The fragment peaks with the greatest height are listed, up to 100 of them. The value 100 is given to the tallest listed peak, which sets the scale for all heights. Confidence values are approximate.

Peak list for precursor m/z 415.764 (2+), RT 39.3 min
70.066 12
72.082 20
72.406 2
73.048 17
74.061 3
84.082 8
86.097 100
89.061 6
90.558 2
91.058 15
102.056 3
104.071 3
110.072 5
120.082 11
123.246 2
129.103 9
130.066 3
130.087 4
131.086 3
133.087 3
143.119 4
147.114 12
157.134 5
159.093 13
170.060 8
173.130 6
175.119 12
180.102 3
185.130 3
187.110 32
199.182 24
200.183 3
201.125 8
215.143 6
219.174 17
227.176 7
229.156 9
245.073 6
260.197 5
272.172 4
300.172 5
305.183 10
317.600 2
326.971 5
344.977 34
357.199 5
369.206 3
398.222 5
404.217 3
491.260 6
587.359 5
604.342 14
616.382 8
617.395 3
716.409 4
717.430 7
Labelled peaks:
mz,ion
84.082,K-NH3 immonium
86.097,L/I immonium
129.103,y1-H2O
130.087,y1-NH3
147.114,y1
159.093,W immonium
199.182,a2
200.183,a2 M+1
201.125,y2-NH3
227.176,b2
305.183,y3
491.260,y4
604.342,y5
717.430,y6
Ranking:
1. LLLWSAK (prob. 0.98)
Molecular formula: C41H67N9O9 | Monoisotopic mass: 829.5062 Da | Explained intensity: 42% | Bond coverage: 5 of 6 | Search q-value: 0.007 | Protein: Laminin subunit alpha-1 (LAMA1, P25391) | Position in protein: 1841-1847 | Neutral mass: 829.513 Da | Order not shown by the fragments: S5-A6

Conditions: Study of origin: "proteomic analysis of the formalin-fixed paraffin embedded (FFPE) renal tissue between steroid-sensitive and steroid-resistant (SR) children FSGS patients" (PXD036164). Species: Homo sapiens. Sample conditions: material: kidney biopsy, formalin-fixed paraffin-embedded; clinical group: focal segmental glomerulosclerosis (children). Proteolytic enzyme: trypsin. Instrument used: Q Exactive HF. Fragmentation used: HCD.